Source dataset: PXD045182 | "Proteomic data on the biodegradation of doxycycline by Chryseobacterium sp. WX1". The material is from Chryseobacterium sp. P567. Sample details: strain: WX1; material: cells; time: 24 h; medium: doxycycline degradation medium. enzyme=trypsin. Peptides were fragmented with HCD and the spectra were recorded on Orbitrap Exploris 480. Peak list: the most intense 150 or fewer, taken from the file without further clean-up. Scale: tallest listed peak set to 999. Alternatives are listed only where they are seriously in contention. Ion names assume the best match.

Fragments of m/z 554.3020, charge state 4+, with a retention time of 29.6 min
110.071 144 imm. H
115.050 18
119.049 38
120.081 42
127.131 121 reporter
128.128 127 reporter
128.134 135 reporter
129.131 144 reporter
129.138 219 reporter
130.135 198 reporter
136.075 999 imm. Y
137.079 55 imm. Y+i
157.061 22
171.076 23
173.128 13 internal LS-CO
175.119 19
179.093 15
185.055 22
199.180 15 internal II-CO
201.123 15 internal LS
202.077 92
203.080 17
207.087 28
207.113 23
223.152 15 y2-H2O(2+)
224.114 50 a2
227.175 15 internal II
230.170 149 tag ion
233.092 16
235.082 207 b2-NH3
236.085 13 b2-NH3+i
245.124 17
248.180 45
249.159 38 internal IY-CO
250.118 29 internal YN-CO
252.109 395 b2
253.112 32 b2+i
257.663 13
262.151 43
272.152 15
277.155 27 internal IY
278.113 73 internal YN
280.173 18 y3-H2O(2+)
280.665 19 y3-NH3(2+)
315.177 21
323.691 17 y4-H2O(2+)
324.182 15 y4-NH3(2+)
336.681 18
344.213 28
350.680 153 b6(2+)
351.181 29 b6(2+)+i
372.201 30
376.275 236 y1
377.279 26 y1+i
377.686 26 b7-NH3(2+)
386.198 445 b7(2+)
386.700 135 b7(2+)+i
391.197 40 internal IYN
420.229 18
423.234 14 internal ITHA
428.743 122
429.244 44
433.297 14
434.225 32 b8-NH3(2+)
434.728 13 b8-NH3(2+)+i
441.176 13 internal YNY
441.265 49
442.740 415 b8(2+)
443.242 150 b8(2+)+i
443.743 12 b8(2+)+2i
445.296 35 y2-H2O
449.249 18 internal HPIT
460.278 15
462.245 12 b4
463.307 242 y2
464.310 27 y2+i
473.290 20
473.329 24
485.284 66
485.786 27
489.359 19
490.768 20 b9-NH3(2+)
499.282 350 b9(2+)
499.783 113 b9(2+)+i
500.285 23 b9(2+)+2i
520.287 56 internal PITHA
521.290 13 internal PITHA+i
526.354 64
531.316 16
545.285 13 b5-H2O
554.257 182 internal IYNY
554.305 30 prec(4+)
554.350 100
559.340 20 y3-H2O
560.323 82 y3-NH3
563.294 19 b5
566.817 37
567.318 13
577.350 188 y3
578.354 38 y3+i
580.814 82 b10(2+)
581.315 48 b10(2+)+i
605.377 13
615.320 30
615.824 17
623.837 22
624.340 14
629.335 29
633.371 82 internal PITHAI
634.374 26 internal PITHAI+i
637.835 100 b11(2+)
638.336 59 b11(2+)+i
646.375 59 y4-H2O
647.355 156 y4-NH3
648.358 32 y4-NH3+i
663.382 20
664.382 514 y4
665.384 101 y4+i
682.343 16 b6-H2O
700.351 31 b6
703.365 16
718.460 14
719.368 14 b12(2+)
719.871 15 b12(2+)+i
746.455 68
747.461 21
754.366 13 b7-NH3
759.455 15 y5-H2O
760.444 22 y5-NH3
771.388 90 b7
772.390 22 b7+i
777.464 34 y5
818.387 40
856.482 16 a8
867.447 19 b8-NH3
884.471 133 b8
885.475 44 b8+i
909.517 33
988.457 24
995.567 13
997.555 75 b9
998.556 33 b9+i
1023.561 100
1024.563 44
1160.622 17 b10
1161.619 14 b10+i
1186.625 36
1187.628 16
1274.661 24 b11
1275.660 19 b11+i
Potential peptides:
1. NHPITHAIIYNYLSNSK[+229.1629] [near certain, 99%]
Modified residues: a TMT 6/10/11-plex tag on K17
Elemental formula: C98[13C]4H157N26[15N]O28
Bond coverage: 14 of 16
Neutral mass: 2213.179 Da
Order not shown by the fragments: N1-H2, P3-I4